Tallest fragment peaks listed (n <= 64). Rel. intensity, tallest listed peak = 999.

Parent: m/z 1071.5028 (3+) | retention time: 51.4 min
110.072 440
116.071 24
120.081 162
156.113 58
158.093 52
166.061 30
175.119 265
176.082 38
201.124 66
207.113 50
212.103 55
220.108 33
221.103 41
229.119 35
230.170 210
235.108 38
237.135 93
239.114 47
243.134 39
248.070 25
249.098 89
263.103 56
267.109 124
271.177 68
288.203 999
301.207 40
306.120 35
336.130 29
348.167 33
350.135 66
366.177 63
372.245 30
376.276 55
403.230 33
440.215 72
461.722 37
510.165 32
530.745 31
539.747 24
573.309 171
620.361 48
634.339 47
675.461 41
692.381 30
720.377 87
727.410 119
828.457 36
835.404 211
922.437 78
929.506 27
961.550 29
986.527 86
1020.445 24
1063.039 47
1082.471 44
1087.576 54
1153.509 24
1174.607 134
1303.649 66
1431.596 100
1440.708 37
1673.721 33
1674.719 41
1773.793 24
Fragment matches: 110.072 = imm. H, 120.081 = imm. F, 158.093 = y1-NH3, 175.119 = y1, 201.124 = internal DL-CO, 207.113 = internal SF-CO, 212.103 = internal PN, 229.119 = internal DL, 230.170 = whole tag, 235.108 = internal SF, 237.135 = internal VH, 239.114 = internal HE-CO, 243.134 = internal LE, 248.070 = internal SC[Carbamidomethyl], 249.098 = internal HE-H2O, 263.103 = internal FD, 267.109 = internal HE, 271.177 = y2-NH3, 288.203 = y2, 348.167 = internal EVH-H2O, 350.135 = internal FDS, 366.177 = internal EVH, 403.230 = y3, 440.215 = internal PNID, 461.722 = b5(2+), 510.165 = internal FDSC[Carbamidomethyl], 573.309 = b2, 692.381 = a3, 720.377 = b3, 727.410 = y6, 828.457 = y7, 835.404 = b4, 922.437 = b5, 929.506 = y8, 986.527 = y9, 1082.471 = b6, 1087.576 = y10, 1174.607 = y11, 1303.649 = y12, 1431.596 = b9, 1440.708 = y13, 1673.721 = b11, 1674.719 = b11 isotope
Proposed peptide: [TMT6plex]-DK[Succinyl]FDSC[Carbamidomethyl]SFDLEVHESTGTTPNIDIR
Posterior probability: 90%
Mods: a TMT 6/10/11-plex tag on the N-terminus, succinylation on K2 and carbamidomethylation on C6; Calculated mass: 3211.4818 Da; From protein: Myosin-binding protein C, slow-type (Mybpc1, A0A571BEN1); Protein positions: 135-159; Organism: Mus musculus

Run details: Derived from Mus musculus. Recorded for this sample: strain: C57BL/6 background; material: tibialis anterior muscle; health: mixed: healthy and Duchenne muscular dystrophy models; time: 80 weeks of age; multiplexed genotypes: wild type, mdx, mdx52 (3 mice each); fraction: IEF fraction 07. The protease used was trypsin. Recorded with HCD fragmentation (instrument: Q Exactive).